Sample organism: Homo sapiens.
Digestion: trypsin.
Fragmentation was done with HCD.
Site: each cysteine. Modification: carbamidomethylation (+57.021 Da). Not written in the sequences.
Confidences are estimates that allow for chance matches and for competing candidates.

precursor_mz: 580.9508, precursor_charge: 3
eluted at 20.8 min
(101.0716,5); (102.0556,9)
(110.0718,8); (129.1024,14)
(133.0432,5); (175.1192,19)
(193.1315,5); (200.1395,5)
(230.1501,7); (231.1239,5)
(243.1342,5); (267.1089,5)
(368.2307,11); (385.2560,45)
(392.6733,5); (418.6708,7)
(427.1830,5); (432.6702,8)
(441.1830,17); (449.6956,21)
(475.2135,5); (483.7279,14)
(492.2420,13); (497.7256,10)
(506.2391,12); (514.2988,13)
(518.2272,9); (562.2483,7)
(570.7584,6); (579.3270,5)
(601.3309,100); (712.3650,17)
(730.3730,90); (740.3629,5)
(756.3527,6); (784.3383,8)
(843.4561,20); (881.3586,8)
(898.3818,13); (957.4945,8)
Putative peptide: TKHECQNLESEPIR
Certainty: 99%
Runners-up: n/a
Chemical formula: C71H117N23O26S
Precursor mass error: +2.6 ppm
Bonds covered: 8 of 13
From protein: Centromere protein F (CENPF, P49454)
Position in protein: 1162-1175
Species: Homo sapiens
Ion assignments: 601.3309: y5, 730.3730: y6, 385.2560: y3, 449.6956: b7^2, 843.4561: y7, 175.1192: y1, 712.3650: y6-H2O, 441.1830: b7-NH3^2, 514.2988: y4, 898.3818: b7, 506.2391: b8^2, 368.2307: y3-NH3, 497.7256: b8-NH3^2, 102.0556: Imm-E, 881.3586: b7-NH3, 110.0718: Imm-H, 784.3383: b6, 957.4945: y8, 230.1501: b2, 562.2483: b9-NH3^2, 756.3527: y12^2, 570.7584: b9^2, 101.0716: Imm-Q, 193.1315: y3^2, 392.6733: b6^2, 267.1089: internal HE, 133.0432: Imm-C(cam), 243.1342: internal LE